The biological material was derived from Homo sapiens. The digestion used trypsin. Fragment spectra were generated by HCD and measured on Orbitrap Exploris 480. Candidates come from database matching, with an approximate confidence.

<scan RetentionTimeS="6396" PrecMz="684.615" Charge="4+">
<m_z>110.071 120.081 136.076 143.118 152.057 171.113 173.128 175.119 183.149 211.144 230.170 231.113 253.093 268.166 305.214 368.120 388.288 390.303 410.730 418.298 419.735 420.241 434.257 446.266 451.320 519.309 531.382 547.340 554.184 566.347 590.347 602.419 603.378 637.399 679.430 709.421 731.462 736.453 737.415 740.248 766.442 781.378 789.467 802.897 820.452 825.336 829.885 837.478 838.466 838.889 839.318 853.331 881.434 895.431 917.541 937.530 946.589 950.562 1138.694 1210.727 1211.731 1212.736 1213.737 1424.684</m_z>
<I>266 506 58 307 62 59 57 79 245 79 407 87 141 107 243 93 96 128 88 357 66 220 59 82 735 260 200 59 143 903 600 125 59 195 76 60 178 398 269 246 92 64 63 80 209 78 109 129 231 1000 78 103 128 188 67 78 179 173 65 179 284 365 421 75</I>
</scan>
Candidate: (+304.21)-DVAFTVGEGEDHDIPIGIDK(+304.21)
P(correct): 99%
Modified residues: a TMTpro tag on the N-terminus and a TMTpro tag on K20
Calculated monoisotopic mass: 2734.4311 Da
Bonds covered: 14 of 19
Source protein: Peptidyl-prolyl cis-trans isomerase FKBP5 (FKBP5, Q13451)
Location: 185-204
Measured neutral mass: 2734.431 Da
Residues the ladder does not order: G7-D11, P15-I16
Fragment ions: 110.071 [Imm-H]; 120.081 [Imm-F]; 143.118 [int. VA-CO]; 171.113 [int. VA]; 183.149 [int. IP-CO]; 211.144 [int. IP]; 253.093 [int. DH]; 268.166 [int. PIG]; 305.214 [cleaved tag]; 368.120 [int. DHD]; 420.241 [b1]; 451.320 [y1]; 519.309 [b2]; 566.347 [y2]; 590.347 [b3]; 679.430 [y3]; 709.421 [a4]; 736.453 [y4]; 737.415 [b4]; 781.378 [b12^2]; 820.452 [b5-H2O]; 829.885 [b13-H2O^2]; 838.466 [b5]; 838.889 [b13^2]; 895.431 [b14^2]; 937.530 [b6]; 946.589 [y6]; 1424.684 [b11]